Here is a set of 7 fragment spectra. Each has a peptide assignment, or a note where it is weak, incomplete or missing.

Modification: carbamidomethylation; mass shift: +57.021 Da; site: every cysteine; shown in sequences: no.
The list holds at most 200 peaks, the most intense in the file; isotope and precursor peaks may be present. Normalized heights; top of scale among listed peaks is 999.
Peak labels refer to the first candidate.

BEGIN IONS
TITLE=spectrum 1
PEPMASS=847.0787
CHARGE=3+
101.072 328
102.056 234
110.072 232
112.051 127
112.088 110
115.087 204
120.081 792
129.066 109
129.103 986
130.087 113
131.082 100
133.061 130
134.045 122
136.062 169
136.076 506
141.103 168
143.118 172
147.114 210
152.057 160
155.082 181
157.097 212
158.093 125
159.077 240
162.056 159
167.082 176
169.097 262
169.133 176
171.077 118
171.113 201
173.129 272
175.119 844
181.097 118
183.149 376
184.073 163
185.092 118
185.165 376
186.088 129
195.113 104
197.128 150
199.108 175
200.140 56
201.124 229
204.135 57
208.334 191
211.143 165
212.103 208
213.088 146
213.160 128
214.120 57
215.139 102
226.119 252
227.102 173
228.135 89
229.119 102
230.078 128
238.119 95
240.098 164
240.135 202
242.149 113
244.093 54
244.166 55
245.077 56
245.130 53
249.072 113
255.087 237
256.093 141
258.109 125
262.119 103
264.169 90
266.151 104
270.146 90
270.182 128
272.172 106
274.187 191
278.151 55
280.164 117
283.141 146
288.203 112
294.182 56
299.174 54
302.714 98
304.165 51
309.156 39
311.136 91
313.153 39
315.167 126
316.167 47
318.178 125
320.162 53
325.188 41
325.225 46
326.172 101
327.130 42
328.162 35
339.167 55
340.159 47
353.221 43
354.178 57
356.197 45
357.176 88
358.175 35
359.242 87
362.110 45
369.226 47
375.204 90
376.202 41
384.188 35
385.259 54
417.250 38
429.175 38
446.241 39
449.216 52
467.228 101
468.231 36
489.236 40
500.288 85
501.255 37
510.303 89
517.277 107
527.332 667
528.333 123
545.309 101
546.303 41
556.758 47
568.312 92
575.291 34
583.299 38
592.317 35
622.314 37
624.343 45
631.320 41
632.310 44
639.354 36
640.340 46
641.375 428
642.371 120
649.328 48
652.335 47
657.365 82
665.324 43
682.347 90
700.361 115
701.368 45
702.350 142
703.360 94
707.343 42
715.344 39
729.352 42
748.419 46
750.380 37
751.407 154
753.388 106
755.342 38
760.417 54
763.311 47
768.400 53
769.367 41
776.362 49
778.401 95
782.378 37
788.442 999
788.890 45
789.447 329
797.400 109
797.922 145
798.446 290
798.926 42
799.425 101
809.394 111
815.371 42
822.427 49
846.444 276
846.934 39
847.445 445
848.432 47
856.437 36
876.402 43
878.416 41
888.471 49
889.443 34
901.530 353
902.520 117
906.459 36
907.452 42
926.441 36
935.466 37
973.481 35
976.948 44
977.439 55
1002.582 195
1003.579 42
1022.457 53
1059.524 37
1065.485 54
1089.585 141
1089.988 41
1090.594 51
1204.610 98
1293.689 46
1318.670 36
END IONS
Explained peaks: 175.119: y1, 288.203: y2, 359.242: y3, 527.332: y5, 264.169: y5^2, 641.375: y6, 788.442: y7, 901.530: y8, 1002.582: y9, 157.097: b2, 214.120: b3, 315.167: b4, 158.093: y1-NH3, 510.303: y5-NH3, 624.343: y6-NH3, 750.380: y14-H3PO4^2, 384.188: b5-H2O, 129.103: a2, 240.135: internal-PAA, 283.141: internal-NPA, 328.162: internal-QQA, 353.221: internal-PAAI, 354.178: internal-NPAA, 375.204: internal-IFN, 429.175: internal-QAND, 568.312: internal-PTLQQ, 101.072: imm. Q, 112.088: imm. R-NH3, 120.081: imm. F, 316.167: b4 isotope, 528.333: y5 isotope, 789.447: y7 isotope, 1003.579: y9 isotope
Proposed sequence: GVGTSTPTLQQANDS[Phospho]TIFNPAAIR (weak); else GVGTST[Phospho]PTLQQANDSTIFNPAAIR (very weak); else GVGTS[Phospho]TPTLQQANDSTIFNPAAIR (very weak); else GVGTSTPT[Phospho]LQQANDSTIFNPAAIR (very weak)
Neutral mass: 2538.214 Da

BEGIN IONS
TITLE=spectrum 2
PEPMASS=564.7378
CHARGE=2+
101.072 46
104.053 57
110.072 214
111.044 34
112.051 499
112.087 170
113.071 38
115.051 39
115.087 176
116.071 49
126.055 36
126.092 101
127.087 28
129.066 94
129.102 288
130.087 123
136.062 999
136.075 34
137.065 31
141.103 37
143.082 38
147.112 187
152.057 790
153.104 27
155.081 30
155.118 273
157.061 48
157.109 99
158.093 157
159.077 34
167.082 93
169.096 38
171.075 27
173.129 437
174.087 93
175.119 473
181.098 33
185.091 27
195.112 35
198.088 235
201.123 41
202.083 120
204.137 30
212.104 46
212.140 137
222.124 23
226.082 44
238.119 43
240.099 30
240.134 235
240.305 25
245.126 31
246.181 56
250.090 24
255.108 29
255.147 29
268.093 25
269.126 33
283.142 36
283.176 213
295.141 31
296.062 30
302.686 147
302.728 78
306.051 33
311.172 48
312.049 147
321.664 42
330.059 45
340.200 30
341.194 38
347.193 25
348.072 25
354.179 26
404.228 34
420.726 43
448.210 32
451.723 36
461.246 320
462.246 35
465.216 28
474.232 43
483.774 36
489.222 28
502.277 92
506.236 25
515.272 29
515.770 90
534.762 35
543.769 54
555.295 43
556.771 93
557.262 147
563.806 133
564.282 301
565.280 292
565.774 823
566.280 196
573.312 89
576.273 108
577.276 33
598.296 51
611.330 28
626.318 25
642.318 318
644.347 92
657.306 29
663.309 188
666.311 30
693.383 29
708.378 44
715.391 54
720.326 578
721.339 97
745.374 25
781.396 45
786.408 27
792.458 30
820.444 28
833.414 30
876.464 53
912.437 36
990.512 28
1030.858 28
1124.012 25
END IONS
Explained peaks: 175.119: y1, 404.228: y4, 461.246: y5, 576.273: y6, 663.309: y7, 720.326: y8, 833.414: y9, 129.066: b2, 296.062: b3, 157.109: y1-H2O, 158.093: y1-NH3, 451.723: y10-H3PO4^2, 198.088: b3-H3PO4, 311.172: b4-H3PO4, 101.072: a2, 112.087: imm. R-NH3, 462.246: y5 isotope, 577.276: y6 isotope
Proposed sequence: AGS[Phospho]LGSDGSAAR (very strong)
PTMs: phosphorylation on S3 | Calculated mass: 1127.4608 Da | Neutral mass: 1127.461 Da

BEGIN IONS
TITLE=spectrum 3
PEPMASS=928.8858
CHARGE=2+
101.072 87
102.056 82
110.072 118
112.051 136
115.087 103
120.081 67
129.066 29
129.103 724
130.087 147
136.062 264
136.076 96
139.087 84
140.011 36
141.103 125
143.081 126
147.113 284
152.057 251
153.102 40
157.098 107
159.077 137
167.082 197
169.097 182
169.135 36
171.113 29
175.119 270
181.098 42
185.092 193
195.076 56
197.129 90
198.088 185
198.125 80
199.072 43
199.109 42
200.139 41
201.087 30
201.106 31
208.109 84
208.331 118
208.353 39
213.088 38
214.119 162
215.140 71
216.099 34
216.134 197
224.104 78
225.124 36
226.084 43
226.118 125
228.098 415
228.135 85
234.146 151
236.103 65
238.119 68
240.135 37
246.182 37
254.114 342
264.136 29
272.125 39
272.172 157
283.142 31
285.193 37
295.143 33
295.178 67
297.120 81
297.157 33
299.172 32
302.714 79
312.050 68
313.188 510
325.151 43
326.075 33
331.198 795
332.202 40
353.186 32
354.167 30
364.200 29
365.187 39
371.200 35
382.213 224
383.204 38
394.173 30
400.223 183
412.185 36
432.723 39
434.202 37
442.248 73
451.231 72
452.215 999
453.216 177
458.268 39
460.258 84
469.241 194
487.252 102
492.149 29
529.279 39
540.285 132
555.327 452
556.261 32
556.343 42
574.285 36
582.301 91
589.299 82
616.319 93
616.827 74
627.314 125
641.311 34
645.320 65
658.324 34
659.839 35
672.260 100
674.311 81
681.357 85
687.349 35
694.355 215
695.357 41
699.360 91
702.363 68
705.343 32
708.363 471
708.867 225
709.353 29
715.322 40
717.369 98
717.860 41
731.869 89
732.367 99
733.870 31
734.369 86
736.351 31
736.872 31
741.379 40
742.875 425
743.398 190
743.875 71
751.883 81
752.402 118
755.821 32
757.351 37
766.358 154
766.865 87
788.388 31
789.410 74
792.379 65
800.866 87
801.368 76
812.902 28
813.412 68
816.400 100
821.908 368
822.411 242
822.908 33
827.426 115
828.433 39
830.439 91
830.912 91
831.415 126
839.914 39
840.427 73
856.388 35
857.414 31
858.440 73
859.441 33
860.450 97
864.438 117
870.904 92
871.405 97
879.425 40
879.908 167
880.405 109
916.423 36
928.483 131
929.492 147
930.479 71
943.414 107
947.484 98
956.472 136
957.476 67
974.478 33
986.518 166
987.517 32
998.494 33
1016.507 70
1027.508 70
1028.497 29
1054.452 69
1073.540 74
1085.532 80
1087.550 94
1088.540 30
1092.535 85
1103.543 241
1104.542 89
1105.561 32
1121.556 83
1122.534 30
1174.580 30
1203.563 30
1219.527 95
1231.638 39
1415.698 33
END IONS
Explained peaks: 147.113: y1, 234.146: y2, 331.198: y3, 672.260: y6, 856.388: y8, 943.414: y9, 1219.527: y11, 674.311: y12^2, 766.358: y14^2, 159.077: b2, 326.075: b3, 129.103: y1-H2O, 130.087: y1-NH3, 216.134: y2-H2O, 313.188: y3-H2O, 400.223: y4-H3PO4, 487.252: y5-H3PO4, 574.285: y6-H3PO4, 645.320: y7-H3PO4, 974.478: y10-H3PO4, 1054.452: y10-H2O, 1121.556: y11-H3PO4, 717.369: y14-H3PO4^2, 757.351: y14-H2O^2, 800.866: y15-H3PO4^2, 228.098: b3-H3PO4, 325.151: b4-H3PO4, 412.185: b5-H3PO4, 492.149: b5-H2O, 687.349: b7-H3PO4, 452.215: b9-H3PO4^2, 1016.507: b10-H3PO4, 1087.550: b11-H3PO4, 1174.580: b12-H3PO4, 879.908: p-H3PO4^2, 460.258: internal-PSKF, 589.299: internal-PSKFE, 102.056: imm. E, 120.081: imm. F, 332.202: y3 isotope, 766.865: y14^2 isotope, 801.368: y15-H3PO4^2 isotope, 880.405: p-H3PO4^2 isotope
Proposed sequence: SAS[Phospho]PSKFESLASSS[Phospho]PSK (strong); else SAS[Phospho]PSKFESLASS[Phospho]SPSK (very weak)
PTMs: phosphorylation on S3 and phosphorylation on S14 | Calculated mass: 1855.7642 Da | Neutral mass: 1855.757 Da

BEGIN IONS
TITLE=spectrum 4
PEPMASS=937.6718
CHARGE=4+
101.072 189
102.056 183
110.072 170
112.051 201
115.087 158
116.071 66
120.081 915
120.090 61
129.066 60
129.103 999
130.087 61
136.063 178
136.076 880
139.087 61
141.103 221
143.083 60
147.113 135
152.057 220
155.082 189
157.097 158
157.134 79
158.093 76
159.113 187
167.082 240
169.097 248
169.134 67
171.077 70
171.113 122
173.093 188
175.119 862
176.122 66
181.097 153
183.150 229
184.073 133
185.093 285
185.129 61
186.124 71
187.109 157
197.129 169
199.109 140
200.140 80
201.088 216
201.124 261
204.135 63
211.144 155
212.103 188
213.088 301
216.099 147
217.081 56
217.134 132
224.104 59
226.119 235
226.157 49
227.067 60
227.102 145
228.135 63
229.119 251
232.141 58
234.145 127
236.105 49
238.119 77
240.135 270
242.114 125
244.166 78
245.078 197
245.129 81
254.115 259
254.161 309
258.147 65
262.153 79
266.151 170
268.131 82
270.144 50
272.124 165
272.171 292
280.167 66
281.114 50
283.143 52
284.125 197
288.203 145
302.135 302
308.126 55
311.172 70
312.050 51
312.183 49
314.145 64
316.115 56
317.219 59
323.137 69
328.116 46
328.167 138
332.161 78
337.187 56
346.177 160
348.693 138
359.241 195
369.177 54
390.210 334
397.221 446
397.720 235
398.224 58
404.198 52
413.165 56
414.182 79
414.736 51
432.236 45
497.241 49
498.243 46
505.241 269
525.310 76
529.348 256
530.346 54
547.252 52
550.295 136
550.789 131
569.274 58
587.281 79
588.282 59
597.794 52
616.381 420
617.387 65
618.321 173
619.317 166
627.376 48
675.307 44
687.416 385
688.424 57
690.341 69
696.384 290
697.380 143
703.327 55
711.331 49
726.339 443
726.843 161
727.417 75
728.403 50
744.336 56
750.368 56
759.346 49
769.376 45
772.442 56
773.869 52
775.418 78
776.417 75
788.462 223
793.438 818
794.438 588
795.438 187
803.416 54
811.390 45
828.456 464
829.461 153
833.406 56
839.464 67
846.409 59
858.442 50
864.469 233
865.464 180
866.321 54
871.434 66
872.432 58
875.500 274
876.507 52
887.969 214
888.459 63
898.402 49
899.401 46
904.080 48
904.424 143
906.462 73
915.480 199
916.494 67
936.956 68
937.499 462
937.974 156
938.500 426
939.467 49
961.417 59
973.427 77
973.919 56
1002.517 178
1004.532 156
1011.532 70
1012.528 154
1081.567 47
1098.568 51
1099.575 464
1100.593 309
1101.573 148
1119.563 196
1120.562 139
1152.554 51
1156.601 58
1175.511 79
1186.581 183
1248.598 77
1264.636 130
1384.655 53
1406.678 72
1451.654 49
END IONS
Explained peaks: 175.119: y1, 288.203: y2, 359.241: y3, 529.348: y5, 616.381: y6, 687.416: y7, 788.462: y8, 875.500: y9, 1004.532: y10, 1119.563: y11, 1248.598: y12, 1406.678: y28^2, 185.129: b2, 525.310: b5, 759.346: b14^2, 973.427: b18^2, 158.093: y1-NH3, 1101.573: y11-H2O, 197.129: b4-NH3^2, 1152.554: b11-H3PO4, 157.134: a2, 102.056: imm. E, 176.122: y1 isotope, 617.387: y6 isotope, 688.424: y7 isotope, 876.507: y9 isotope, 1120.562: y11 isotope
Proposed sequence: ALKPDS[Phospho]EDDAKPVAPDDTPDAEAAEDESTASGLALR (strong)
PTMs: phosphorylation on S6 | Calculated mass: 3746.6684 Da | Neutral mass: 3746.658 Da

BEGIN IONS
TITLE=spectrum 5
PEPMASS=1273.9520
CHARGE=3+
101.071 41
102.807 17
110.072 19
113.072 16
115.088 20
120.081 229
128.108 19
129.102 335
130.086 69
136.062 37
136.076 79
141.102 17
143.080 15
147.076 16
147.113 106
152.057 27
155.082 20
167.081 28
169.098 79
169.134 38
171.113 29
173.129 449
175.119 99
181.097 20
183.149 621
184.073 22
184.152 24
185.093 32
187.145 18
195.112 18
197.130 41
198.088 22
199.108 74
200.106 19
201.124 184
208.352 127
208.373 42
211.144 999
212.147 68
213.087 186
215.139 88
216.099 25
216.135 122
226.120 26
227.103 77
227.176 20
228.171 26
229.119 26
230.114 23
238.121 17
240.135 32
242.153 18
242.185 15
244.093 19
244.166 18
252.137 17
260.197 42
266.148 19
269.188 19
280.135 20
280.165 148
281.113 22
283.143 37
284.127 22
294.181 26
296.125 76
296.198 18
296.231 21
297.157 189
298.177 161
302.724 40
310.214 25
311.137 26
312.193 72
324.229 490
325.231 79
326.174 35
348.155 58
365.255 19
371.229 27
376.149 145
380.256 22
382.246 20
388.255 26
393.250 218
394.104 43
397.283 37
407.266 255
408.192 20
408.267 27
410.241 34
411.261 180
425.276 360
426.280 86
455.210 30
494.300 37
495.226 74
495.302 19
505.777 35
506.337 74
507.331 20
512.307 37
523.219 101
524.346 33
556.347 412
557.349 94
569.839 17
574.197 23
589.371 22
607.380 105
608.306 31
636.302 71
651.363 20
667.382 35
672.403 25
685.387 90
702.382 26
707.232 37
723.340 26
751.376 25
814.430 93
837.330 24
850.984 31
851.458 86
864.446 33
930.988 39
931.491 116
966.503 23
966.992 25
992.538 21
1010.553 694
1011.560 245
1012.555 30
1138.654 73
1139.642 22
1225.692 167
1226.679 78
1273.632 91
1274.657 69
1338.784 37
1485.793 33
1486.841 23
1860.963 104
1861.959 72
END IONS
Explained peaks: 147.113: y1, 260.197: y2, 388.255: y3, 556.347: y5, 685.387: y6, 814.430: y7, 1010.553: y9, 505.777: y9^2, 1138.654: y10, 1225.692: y11, 1860.963: y16, 930.988: y16^2, 966.503: y17^2, 201.124: b2, 298.177: b3, 411.261: b4, 524.346: b5, 129.102: y1-H2O, 130.086: y1-NH3, 242.185: y2-H2O, 371.229: y3-NH3, 667.382: y6-H2O, 992.538: y9-H2O, 280.165: b3-H2O, 393.250: b4-H2O, 506.337: b5-H2O, 607.380: b6-H2O, 173.129: a2, 284.127: internal-APD, 294.181: internal-LTP-H2O, 297.157: internal-PAQ, 312.193: internal-LTP, 324.229: internal-IPL, 326.174: internal-PVE, 376.149: internal-PDY, 394.104: internal-PES[Phospho], 410.241: internal-PAQL, 425.276: internal-PLLT, 523.219: internal-PDYF, 636.302: internal-PDYFL, 707.232: internal-PES[Phospho]PTD, 723.340: internal-PDYFLS, 101.071: imm. Q, 120.081: imm. F, 136.076: imm. Y, 325.231: internal-IPL isotope, 426.280: internal-PLLT isotope, 557.349: y5 isotope, 1011.560: y9 isotope, 1012.555: y9 2nd isotope, 1861.959: y16 isotope
Proposed sequence: SIPLLTPES[Phospho]PTDNNNNTAPDYFLSKPVEEPAQLK (weak); else SIPLLT[Phospho]PESPTDNNNNTAPDYFLSKPVEEPAQLK (very weak); else SIPLLTPESPTDNNNNT[Phospho]APDYFLSKPVEEPAQLK (very weak); else SIPLLTPESPT[Phospho]DNNNNTAPDYFLSKPVEEPAQLK (very weak)
Neutral mass: 3818.834 Da

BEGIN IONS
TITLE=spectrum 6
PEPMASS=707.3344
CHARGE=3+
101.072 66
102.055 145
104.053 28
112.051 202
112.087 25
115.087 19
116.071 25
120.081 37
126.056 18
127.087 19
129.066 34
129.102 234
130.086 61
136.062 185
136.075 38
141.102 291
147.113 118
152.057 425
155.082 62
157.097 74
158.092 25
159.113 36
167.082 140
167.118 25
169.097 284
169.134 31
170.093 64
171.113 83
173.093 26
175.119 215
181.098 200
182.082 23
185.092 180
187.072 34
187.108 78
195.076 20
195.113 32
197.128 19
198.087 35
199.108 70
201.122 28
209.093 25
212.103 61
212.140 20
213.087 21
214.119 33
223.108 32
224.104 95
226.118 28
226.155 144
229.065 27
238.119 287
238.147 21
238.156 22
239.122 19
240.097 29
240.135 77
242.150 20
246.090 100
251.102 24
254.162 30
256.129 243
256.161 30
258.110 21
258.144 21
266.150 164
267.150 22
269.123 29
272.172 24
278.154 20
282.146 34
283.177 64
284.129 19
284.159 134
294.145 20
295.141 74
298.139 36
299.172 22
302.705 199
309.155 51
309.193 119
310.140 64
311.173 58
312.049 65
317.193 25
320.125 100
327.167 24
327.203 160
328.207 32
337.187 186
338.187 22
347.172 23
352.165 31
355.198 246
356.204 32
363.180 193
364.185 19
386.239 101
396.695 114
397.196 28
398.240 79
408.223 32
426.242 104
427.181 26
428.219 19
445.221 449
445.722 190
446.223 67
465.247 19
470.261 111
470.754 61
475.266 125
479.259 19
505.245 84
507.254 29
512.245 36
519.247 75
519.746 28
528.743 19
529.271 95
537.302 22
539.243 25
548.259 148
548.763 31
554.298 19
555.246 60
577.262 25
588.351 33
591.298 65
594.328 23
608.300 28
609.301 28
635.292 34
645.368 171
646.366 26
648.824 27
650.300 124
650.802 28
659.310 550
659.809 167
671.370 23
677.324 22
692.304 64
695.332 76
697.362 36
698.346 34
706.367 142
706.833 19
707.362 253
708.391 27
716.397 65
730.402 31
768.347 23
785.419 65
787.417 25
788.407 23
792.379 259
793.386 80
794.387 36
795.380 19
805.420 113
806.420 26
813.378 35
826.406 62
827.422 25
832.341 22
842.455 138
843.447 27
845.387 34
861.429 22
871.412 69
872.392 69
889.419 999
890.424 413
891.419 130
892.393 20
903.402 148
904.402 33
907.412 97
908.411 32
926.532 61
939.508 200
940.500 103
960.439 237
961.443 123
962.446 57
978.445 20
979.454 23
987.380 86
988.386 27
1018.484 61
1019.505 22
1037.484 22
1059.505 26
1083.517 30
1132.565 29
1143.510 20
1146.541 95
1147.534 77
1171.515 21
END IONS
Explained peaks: 175.119: y1, 317.193: y3, 475.266: y5, 588.351: y6, 645.368: y7, 716.397: y8, 1037.484: y11, 519.247: y11^2, 529.271: b5, 697.362: b7, 826.406: b8, 1083.517: b10, 158.092: y1-NH3, 785.419: y9-H3PO4, 842.455: y10-H3PO4, 939.508: y11-H3PO4, 470.261: y11-H3PO4^2, 212.140: b2-H2O, 327.167: b3-NH3, 512.245: b5-NH3, 609.301: b6-NH3, 101.072: imm. Q, 102.055: imm. E, 112.087: imm. R-NH3, 519.746: y11^2 isotope, 646.366: y7 isotope
Proposed sequence: KTNNAPAEEQPGS[Phospho]AGLSAAAR (strong)
PTMs: phosphorylation on S13 | Calculated mass: 2118.9695 Da | Neutral mass: 2118.981 Da

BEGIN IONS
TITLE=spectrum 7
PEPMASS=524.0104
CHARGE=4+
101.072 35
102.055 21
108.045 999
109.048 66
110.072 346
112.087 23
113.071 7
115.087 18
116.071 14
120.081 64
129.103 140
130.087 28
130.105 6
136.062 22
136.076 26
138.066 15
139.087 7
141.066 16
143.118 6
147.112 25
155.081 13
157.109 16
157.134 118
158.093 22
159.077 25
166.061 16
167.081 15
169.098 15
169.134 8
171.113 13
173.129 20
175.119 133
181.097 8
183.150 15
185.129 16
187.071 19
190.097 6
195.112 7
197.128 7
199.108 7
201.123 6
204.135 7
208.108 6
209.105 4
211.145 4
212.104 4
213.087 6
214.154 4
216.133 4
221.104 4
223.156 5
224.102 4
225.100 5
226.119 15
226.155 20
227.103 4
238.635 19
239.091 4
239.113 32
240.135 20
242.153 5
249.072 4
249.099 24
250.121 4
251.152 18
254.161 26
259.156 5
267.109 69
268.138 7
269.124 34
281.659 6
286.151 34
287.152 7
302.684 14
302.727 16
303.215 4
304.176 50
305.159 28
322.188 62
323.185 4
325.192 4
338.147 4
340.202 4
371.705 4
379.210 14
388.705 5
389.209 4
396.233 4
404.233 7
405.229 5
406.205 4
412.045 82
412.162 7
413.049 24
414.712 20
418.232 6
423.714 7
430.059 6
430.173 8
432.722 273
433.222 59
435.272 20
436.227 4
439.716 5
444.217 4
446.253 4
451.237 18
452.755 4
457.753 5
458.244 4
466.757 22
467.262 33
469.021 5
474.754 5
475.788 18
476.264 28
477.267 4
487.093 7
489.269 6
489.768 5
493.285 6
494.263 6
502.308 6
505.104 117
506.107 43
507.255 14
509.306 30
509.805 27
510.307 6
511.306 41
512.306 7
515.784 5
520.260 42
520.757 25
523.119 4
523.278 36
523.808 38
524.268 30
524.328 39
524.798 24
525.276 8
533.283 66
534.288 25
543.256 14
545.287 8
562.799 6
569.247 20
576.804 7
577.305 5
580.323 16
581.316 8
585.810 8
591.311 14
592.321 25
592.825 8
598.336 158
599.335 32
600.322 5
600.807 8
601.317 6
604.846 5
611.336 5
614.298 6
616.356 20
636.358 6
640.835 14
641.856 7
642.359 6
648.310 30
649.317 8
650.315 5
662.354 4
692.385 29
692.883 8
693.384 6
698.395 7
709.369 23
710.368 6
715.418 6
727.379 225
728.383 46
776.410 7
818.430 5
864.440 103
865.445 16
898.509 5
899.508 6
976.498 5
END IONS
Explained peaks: 175.119: y1, 322.188: y2, 379.210: y3, 476.264: y4, 238.635: y4^2, 533.283: y5, 648.310: y6, 776.410: y7, 388.705: y7^2, 976.498: y9, 545.287: y10^2, 286.151: b2, 511.306: b4, 157.109: y1-H2O, 158.093: y1-NH3, 304.176: y2-H2O, 305.159: y2-NH3, 444.217: y8-H2O^2, 600.807: y11-NH3^2, 268.138: b2-H2O, 269.124: b2-NH3, 493.285: b4-H2O, 580.323: b5-H3PO4, 102.055: a1, 101.072: imm. Q, 112.087: imm. R-NH3, 120.081: imm. F, 287.152: b2 isotope, 389.209: y7^2 isotope, 477.267: y4 isotope, 512.306: b4 isotope, 534.288: y5 isotope, 649.317: y6 isotope, 650.315: y6 2nd isotope
Proposed sequence: ERPKS[Phospho]PTQLAEKDGPGFR (weak); else ERPKSPT[Phospho]QLAEKDGPGFR (very weak)
Neutral mass: 2092.012 Da

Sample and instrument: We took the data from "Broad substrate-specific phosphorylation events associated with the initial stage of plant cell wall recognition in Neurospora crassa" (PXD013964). The sample is from Neurospora crassa. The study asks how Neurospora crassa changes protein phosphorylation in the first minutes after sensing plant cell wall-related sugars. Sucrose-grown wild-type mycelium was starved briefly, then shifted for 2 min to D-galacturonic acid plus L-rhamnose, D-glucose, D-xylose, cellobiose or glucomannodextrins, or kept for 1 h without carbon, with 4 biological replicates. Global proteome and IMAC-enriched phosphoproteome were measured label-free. The proteins were cleaved with trypsin. Measurements were performed with Q Exactive as the instrument.